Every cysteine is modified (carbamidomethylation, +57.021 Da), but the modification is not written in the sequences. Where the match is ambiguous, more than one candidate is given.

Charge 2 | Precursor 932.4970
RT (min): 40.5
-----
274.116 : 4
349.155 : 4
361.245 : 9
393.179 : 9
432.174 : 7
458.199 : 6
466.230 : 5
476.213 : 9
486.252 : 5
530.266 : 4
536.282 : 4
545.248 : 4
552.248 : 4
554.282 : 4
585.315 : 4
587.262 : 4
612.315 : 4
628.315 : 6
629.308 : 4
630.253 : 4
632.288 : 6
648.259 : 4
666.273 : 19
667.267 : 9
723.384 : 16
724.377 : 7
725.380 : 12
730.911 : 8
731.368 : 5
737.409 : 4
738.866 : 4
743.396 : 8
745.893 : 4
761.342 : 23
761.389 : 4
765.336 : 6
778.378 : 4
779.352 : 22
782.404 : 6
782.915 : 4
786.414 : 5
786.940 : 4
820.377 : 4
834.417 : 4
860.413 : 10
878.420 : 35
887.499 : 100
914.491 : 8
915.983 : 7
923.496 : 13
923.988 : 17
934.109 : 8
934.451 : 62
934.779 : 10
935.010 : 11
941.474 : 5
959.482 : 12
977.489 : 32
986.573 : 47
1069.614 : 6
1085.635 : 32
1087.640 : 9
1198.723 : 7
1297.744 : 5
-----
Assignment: FSGTTGDIVVPNMAITIK
Confidence: 90%
Modified residues: none
Formula: C83H138N20O26S
Error: -0.9 ppm
Cleavages seen: 7 of 17
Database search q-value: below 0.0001
Labelled peaks:
b3-H2O	274.116
y3	361.245
b4	393.179
b5-H2O	476.213
internal PNMAIT	628.315
b7-H2O	648.259
b7	666.273
b8-H2O	761.342
b8	779.352
y15^2+	786.940
b9-H2O	860.413
b9	878.420
y8	887.499
precursor-H2O^2+	923.496
precursor-NH3^2+	923.988
b10-H2O	959.482
b10	977.489
y9	986.573
y10	1085.635
y11	1198.723

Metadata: The material is from Flavobacterium sp. F52. Experimental condition: strain: DSM2064 (UW101); material: whole cells; medium: minimal A medium with xyloglucan. Proteins were subjected to digestion with trypsin. Which instrument? Orbitrap Fusion.